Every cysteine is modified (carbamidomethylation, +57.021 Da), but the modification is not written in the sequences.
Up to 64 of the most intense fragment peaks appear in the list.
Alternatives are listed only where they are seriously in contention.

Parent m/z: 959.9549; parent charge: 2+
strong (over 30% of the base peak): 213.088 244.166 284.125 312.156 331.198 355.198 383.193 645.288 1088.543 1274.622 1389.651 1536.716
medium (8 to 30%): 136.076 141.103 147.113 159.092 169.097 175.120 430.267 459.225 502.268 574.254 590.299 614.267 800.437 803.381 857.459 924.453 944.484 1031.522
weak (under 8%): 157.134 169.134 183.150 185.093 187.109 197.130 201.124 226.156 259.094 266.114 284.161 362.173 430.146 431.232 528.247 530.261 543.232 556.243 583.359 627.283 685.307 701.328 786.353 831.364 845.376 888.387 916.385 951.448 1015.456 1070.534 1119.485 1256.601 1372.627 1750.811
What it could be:
#1 APDVFDWGSSGPLCVSPK (99%)
Modifications: only the fixed ones | Chemical formula: C86H127N21O27S | Monoisotopic mass: 1917.8931 Da | Matched intensity: 86% | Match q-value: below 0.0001 | Measured neutral mass: 1917.895 Da
Fragment assignments: y1 (147.113), y2 (244.166), y3 (331.198), y4 (430.267), y5 (590.299), y7 (800.437), y8 (857.459), y9 (944.484), y10 (1031.522), y11 (1088.543), y12 (1274.622), y13 (1389.651), y14 (1536.716), y16 (1750.811), b2 (169.097), b3 (284.125), b4 (383.193), b5 (530.261), b6 (645.288), b7 (831.364), b8 (888.387), b11 (1119.485), y2-H2O (226.156), y11-H2O (1070.534), y12-H2O (1256.601), y13-NH3 (1372.627), b3-H2O (266.114), b6-H2O (627.283), a2 (141.103), a4 (355.198), a5 (502.268), p-NH3++ (951.448), int(SP) (185.093), int(VS) (187.109), int(PD) (213.088), int(VSP) (284.161), int(PDV) (312.156), int(DVF) (362.173), int(PDVF) (459.225), int(PDVFD) (574.254), Imm-W (159.092)

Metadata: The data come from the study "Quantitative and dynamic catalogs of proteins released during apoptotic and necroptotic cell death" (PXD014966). In terms of species, the sample is from Homo sapiens. Sample conditions: treatment: vehicle (DMSO); time: 7 h; method: label-free. Digestion was done with trypsin. Peptides were fragmented with HCD.